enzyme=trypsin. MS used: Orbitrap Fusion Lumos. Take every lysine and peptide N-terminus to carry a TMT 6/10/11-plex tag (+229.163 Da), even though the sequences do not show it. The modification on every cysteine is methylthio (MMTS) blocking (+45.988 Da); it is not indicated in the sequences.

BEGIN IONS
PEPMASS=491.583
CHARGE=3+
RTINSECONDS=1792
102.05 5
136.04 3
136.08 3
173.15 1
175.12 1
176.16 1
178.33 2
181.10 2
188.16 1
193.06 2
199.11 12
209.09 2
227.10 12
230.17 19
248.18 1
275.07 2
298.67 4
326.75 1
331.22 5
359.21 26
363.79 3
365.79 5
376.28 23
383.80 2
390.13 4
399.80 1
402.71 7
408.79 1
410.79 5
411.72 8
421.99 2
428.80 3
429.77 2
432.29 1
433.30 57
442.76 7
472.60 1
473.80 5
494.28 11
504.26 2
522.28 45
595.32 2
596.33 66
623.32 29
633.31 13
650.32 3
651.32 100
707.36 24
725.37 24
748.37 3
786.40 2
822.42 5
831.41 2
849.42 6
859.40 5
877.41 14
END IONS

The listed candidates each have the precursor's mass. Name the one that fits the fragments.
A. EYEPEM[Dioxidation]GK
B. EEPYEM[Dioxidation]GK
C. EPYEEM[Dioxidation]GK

Final answer: A, EYEPEM[Dioxidation]GK. The b and y ions that match come to 12 for A, 8 for B and 8 for C.

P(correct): 90%
Peak identities: 376.28 is y1, 433.30 is y2, 596.33 is y3, 298.67 is y3++, 725.37 is y4, 822.42 is y5, 411.72 is y5++, 359.21 is b1, 522.28 is b2, 651.32 is b3, 748.37 is b4, 877.41 is b5, 707.36 is y4-H2O, 402.71 is y5-H2O++, 504.26 is b2-H2O, 633.31 is b3-H2O, 859.40 is b5-H2O, 331.22 is a1, 494.28 is a2, 623.32 is a3, 849.42 is a5, 199.11 is int. EP-CO, 209.09 is int. EP-H2O, 227.10 is int. EP, 390.13 is int. PEM[Dioxidation], 102.05 is imm E, 136.08 is imm Y, 230.17 is intact tag